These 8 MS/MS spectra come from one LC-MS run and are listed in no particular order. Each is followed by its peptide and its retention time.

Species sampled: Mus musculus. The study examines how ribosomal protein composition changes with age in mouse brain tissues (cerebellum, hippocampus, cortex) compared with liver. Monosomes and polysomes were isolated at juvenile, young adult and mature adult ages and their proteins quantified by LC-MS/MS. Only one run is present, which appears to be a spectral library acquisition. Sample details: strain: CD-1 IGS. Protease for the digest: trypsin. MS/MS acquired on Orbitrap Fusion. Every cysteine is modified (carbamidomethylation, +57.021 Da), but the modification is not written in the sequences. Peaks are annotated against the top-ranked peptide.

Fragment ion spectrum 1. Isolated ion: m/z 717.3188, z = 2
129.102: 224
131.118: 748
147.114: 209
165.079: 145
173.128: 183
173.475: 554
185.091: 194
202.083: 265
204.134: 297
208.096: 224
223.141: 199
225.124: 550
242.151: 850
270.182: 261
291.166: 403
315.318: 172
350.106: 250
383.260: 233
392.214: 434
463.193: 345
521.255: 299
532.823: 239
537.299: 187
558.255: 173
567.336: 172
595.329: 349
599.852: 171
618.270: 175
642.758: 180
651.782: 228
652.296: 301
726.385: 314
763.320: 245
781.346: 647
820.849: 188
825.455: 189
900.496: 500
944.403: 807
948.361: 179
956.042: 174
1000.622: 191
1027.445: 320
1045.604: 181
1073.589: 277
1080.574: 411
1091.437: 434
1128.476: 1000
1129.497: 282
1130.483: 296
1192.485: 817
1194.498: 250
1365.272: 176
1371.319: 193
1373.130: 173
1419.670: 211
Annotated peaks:
| m/z | ion |
|---|---|
| 129.102 | y1-H2O |
| 147.114 | y1 |
| 204.134 | y2 |
| 225.124 | b2-NH3 |
| 242.151 | b2 |
| 291.166 | y3 |
| 392.214 | y4 |
| 521.255 | y5 |
| 652.296 | y6 |
| 781.346 | y7 |
| 944.403 | y8 |
| 1027.445 | y9-CH4SO |
| 1091.437 | y9 |
| 1192.485 | y10 |
Suggested sequence: LQTM(+15.99)YEMETSGK [confident]
Retention time: 42.5 min

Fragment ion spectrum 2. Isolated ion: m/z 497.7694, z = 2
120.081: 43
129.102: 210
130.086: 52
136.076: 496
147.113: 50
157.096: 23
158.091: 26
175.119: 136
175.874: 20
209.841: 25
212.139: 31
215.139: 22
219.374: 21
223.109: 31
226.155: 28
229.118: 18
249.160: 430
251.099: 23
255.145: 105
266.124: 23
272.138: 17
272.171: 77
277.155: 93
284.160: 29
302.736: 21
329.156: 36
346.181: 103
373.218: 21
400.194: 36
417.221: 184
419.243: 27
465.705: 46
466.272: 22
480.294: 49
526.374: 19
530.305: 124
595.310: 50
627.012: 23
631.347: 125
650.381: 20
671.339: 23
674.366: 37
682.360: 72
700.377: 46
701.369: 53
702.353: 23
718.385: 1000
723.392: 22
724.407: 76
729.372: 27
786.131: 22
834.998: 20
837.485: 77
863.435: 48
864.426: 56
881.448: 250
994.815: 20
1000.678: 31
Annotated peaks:
| m/z | ion |
|---|---|
| 136.076 | imm Y |
| 158.091 | y1-NH3 |
| 175.119 | y1 |
| 215.139 | internal TL |
| 249.160 | a2 |
| 272.138 | y2-NH3 |
| 277.155 | b2 |
| 329.156 | y3-NH3 |
| 346.181 | y3 |
| 400.194 | y4-NH3 |
| 417.221 | y4 |
| 530.305 | y5 |
| 631.347 | y6 |
| 700.377 | y7-H2O |
| 718.385 | y7 |
| 863.435 | y8-H2O |
| 864.426 | y8-NH3 |
| 881.448 | y8 |
Suggested sequence: IYSTLAGNR [confident]
Retention time: 39.4 min

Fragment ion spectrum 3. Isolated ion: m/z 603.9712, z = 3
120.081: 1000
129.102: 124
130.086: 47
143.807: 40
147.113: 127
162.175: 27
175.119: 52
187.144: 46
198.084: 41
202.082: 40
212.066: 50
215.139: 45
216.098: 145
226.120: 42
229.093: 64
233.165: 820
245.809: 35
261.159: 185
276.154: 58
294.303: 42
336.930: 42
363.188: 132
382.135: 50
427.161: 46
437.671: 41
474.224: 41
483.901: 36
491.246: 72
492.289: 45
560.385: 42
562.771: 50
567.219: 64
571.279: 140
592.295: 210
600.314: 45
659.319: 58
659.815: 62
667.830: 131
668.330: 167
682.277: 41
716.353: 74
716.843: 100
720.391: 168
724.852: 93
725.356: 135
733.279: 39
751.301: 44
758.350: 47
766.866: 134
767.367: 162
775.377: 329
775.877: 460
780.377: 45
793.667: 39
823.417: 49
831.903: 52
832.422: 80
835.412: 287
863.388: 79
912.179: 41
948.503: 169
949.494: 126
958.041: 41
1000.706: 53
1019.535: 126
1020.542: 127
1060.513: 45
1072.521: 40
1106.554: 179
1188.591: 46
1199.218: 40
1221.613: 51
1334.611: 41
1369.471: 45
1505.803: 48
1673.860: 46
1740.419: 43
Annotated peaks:
| m/z | ion |
|---|---|
| 120.081 | imm F |
| 129.102 | y1-H2O |
| 130.086 | y1-NH3 |
| 147.113 | y1 |
| 187.144 | internal LT-CO |
| 202.082 | internal NS |
| 215.139 | internal LT |
| 216.098 | internal TN |
| 229.093 | internal NN |
| 233.165 | a2 |
| 261.159 | b2 |
| 276.154 | y2 |
| 363.188 | y3 |
| 474.224 | y4-NH3 |
| 491.246 | y4 |
| 592.295 | y5 |
| 659.319 | y12-NH3²⁺ |
| 659.815 | y12-NH3²⁺ isotope |
| 667.830 | y12²⁺ |
| 668.330 | y12²⁺ isotope |
| 716.353 | y13-NH3²⁺ |
| 720.391 | y6 |
| 724.852 | y13²⁺ |
| 725.356 | y13²⁺ isotope |
| 766.866 | y14-NH3²⁺ |
| 767.367 | y14-NH3²⁺ isotope |
| 775.377 | y14²⁺ |
| 775.877 | y14²⁺ isotope |
| 823.417 | y15-NH3²⁺ |
| 831.903 | y15²⁺ |
| 835.412 | y7 |
| 948.503 | y8 |
| 1019.535 | y9 |
| 1020.542 | y9 isotope |
| 1072.521 | b10-H2O |
| 1106.554 | y10 |
Suggested sequence: FLTNNNSAIDKTQSEK [confident]
Retention time: 38.6 min

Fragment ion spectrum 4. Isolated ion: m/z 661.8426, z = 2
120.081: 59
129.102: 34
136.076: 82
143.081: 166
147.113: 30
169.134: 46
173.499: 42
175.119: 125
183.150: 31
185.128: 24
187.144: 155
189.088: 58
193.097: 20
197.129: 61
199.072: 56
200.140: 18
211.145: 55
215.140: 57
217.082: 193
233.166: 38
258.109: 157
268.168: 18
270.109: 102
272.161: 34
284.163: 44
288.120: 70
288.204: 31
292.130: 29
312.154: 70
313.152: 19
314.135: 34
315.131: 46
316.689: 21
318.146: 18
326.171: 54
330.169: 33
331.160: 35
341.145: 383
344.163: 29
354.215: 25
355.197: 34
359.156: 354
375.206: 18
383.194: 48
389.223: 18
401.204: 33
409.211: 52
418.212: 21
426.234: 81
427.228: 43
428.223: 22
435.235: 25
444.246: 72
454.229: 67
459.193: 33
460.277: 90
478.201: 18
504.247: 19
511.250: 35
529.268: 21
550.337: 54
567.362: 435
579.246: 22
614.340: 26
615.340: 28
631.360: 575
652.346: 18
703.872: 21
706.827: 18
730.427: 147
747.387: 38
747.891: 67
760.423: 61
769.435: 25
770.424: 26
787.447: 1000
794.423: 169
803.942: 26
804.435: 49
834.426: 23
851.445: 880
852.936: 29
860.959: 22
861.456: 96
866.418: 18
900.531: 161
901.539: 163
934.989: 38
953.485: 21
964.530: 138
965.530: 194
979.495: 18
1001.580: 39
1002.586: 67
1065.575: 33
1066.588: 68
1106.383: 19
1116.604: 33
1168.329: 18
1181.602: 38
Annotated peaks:
| m/z | ion |
|---|---|
| 136.076 | imm Y |
| 143.081 | b2 |
| 175.119 | y1 |
| 258.109 | b3 |
| 270.109 | internal ADT-H2O |
| 272.161 | internal TIG |
| 288.120 | internal ADT |
| 288.204 | y2 |
| 312.154 | internal DTI-H2O |
| 318.146 | internal GYP |
| 330.169 | internal DTI |
| 331.160 | a4 |
| 341.145 | b4-H2O |
| 344.163 | internal PVM(+15.99) |
| 359.156 | b4 |
| 401.204 | internal ADTI |
| 418.212 | y3-NH3 |
| 435.235 | y3 |
| 454.229 | b5-H2O |
| 511.250 | b6-H2O |
| 567.362 | y5-CH4SO |
| 614.340 | y5-NH3 |
| 631.360 | y5 |
| 730.427 | y6-CH4SO |
| 787.447 | y7-CH4SO |
| 794.423 | y6 |
| 834.426 | y7-NH3 |
| 851.445 | y7 |
| 900.531 | y8-CH4SO |
| 901.539 | y8-CH4SO isotope |
| 964.530 | y8 |
| 1001.580 | y9-CH4SO |
| 1065.575 | y9 |
| 1116.604 | y10-CH4SO |
Suggested sequence: AADTIGYPVM(+15.99)IR [confident]
Retention time: 57.1 min

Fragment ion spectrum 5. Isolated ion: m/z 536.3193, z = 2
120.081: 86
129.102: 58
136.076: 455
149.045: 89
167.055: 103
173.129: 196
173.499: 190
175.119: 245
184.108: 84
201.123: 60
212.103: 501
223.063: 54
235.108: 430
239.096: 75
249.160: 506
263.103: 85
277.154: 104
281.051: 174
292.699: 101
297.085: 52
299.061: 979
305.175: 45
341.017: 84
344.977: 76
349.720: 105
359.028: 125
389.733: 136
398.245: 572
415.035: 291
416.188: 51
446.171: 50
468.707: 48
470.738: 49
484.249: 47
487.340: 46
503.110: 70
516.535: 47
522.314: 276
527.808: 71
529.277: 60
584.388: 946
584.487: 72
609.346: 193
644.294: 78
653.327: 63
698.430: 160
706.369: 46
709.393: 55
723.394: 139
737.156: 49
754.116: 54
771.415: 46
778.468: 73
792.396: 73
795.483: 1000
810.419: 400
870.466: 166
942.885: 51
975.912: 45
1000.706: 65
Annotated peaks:
| m/z | ion |
|---|---|
| 136.076 | imm Y |
| 175.119 | y1 |
| 184.108 | internal PN-CO |
| 212.103 | internal PN |
| 249.160 | a2 |
| 277.154 | b2 |
| 292.699 | y5²⁺ |
| 349.720 | y6²⁺ |
| 389.733 | y7-NH3²⁺ |
| 398.245 | y7²⁺ |
| 487.340 | y4 |
| 527.808 | precursor-NH3²⁺ |
| 584.388 | y5 |
| 698.430 | y6 |
| 795.483 | y7 |
Suggested sequence: YLPNPALKR [confident]
Retention time: 39.9 min

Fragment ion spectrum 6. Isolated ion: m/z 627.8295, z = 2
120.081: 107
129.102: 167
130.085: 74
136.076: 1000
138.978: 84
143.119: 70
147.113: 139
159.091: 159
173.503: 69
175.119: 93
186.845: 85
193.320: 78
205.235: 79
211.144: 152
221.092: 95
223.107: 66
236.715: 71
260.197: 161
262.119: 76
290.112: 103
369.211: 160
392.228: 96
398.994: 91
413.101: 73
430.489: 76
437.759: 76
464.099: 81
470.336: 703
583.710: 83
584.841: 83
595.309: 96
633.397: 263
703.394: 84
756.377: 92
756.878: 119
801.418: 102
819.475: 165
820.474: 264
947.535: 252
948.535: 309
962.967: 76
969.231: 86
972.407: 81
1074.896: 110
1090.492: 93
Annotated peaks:
| m/z | ion |
|---|---|
| 129.102 | y1-H2O |
| 130.085 | y1-NH3 |
| 136.076 | imm Y |
| 147.113 | y1 |
| 159.091 | imm W |
| 211.144 | internal PL |
| 221.092 | internal YG |
| 260.197 | y2 |
| 290.112 | b3-H2O |
| 470.336 | y4 |
| 633.397 | y5 |
| 819.475 | y6 |
| 947.535 | y8 |
Suggested sequence: GSYGAWYPLLK [confident]
Retention time: 69.2 min

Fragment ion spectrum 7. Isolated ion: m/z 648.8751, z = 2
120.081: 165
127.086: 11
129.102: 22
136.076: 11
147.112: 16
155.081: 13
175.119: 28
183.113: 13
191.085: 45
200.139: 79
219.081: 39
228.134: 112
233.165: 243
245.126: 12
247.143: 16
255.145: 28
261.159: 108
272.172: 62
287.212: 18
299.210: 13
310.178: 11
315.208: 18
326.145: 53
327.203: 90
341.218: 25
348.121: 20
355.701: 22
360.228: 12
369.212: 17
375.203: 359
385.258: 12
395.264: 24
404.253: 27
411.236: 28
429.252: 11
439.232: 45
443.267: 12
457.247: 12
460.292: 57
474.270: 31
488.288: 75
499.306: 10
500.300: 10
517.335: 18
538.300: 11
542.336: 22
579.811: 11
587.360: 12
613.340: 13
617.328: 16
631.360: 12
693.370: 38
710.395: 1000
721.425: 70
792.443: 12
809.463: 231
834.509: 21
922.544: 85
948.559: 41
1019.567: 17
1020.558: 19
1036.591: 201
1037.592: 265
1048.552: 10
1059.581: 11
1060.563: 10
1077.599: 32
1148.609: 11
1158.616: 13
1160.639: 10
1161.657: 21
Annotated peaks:
| m/z | ion |
|---|---|
| 120.081 | imm F |
| 175.119 | y1 |
| 200.139 | internal IN-CO |
| 228.134 | internal IN |
| 233.165 | a2 |
| 255.145 | y2-NH3 |
| 261.159 | b2 |
| 272.172 | y2 |
| 326.145 | internal PNN |
| 327.203 | internal NLV |
| 341.218 | internal INL |
| 355.701 | y6²⁺ |
| 375.203 | b3 |
| 385.258 | y3 |
| 439.232 | internal PNNI |
| 460.292 | a4 |
| 488.288 | b4 |
| 587.360 | b5 |
| 613.340 | y5 |
| 693.370 | y6-NH3 |
| 710.395 | y6 |
| 792.443 | y7-NH3 |
| 809.463 | y7 |
| 922.544 | y8 |
| 1019.567 | y9-NH3 |
| 1036.591 | y9 |
Suggested sequence: FINLVPNNIPR [confident]
Probably co-isolated: M(+15.99)AENLGFLGSLK/2 at m/z 648.34, with y1 147.112, b2 219.081, b3 348.121, y4 404.253, y5 517.335, y7 721.425, y8 834.509, y9 948.559, y10 1077.599
Retention time: 65.2 min

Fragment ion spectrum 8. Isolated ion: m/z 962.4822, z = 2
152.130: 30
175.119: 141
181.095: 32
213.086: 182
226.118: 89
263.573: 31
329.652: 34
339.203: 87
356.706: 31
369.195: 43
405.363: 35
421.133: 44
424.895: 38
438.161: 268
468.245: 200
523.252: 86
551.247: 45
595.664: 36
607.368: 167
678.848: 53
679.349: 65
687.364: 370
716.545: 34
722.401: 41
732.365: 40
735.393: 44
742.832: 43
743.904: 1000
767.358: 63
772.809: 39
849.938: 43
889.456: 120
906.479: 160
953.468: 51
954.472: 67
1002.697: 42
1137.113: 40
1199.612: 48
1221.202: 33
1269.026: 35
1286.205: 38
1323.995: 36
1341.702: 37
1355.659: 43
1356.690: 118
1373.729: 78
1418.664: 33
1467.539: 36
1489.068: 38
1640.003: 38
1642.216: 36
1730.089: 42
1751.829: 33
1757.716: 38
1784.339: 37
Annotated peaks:
| m/z | ion |
|---|---|
| 175.119 | y1 |
| 213.086 | internal PD |
| 226.118 | internal PQ |
| 339.203 | internal IPQ |
| 421.133 | b4-NH3 |
| 438.161 | b4 |
| 468.245 | internal PQLE |
| 523.252 | a5 |
| 551.247 | b5 |
| 607.368 | y4 |
| 678.848 | y11-NH3²⁺ |
| 679.349 | y11-NH3²⁺ isotope |
| 687.364 | y11²⁺ |
| 722.401 | y5 |
| 732.365 | internal PSDYLR |
| 735.393 | y12-NH3²⁺ |
| 743.904 | y12²⁺ |
| 849.938 | y14²⁺ |
| 906.479 | y7 |
| 953.468 | precursor-H2O²⁺ |
| 1356.690 | y11-NH3 |
| 1373.729 | y11 |
Suggested sequence: (-17.03)-QNPDIPQLEPSDYLRR [confident]
Retention time: 67.7 min